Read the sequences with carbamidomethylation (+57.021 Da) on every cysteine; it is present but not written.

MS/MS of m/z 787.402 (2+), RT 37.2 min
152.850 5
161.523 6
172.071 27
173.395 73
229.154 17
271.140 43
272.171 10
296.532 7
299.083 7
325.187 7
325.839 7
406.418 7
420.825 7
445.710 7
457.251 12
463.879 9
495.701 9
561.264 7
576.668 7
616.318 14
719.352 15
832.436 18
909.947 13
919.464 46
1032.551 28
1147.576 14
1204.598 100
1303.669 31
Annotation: y11 (1204.598) | y8 (919.464) | b3 (271.140) | y12 (1303.669) | y9 (1032.551) | b2 (172.071) | y7 (832.436) | y6 (719.352) | y10 (1147.576) | y4 (457.251) | y2 (272.171)
Sequence: GNVVGDLSLFDNAPR
Conf.: near certain
Modifications: none; Chemical formula: C68H108N20O23; Theoretical neutral mass: 1572.7896 Da; Bonds covered: 10 of 14; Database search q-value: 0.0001

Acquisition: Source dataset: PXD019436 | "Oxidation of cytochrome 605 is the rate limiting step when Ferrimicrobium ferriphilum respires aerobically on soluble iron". Sample source (organism): Ferrimicrobium acidiphilum DSM 19497. Sample conditions: run type: fraction series; strain: DSM 19497; material: cells; fraction: basic reverse phase fraction 10. The digest was prepared with trypsin. Measured on Orbitrap Fusion (HCD).